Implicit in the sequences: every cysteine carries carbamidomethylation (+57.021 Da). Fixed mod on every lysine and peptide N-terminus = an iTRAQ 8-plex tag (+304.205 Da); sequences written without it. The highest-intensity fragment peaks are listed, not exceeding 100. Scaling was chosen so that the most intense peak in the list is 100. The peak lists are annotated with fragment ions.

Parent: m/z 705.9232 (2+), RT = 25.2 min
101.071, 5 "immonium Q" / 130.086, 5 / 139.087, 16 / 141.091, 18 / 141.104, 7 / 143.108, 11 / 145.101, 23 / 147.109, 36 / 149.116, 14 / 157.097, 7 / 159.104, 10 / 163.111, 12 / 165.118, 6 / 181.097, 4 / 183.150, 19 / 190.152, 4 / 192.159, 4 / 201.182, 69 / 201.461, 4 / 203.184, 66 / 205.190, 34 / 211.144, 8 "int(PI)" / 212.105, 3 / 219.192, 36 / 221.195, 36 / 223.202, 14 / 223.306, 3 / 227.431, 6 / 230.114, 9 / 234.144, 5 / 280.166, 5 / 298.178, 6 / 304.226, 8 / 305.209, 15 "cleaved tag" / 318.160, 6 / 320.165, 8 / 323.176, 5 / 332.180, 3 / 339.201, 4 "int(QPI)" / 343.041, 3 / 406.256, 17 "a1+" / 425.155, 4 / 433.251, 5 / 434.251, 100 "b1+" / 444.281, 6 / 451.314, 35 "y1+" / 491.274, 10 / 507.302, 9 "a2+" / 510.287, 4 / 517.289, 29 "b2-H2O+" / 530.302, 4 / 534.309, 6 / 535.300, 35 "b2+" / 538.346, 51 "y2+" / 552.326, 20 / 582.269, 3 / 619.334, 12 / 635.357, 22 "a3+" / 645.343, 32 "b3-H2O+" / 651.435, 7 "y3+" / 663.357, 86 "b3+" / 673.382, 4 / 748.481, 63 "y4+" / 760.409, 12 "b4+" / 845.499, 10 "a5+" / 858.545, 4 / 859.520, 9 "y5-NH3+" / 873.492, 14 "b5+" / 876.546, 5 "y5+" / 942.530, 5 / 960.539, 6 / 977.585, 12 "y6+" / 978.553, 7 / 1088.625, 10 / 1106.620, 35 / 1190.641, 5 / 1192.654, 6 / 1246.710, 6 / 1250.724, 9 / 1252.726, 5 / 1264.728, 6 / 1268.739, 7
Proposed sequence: ETQPISK
Reliability: very strong, 99%
Modified residues: only the fixed ones
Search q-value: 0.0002
Neutral mass: 1409.832 Da

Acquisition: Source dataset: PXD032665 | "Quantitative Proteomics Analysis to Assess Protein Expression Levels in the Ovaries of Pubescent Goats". The specimen is from Capra hircus. Sample conditions: strain: Anhui white goat; material: ovary; itraq mix: prepubertal and pubertal ovaries. Digestion: trypsin. Instrument = Q Exactive HF.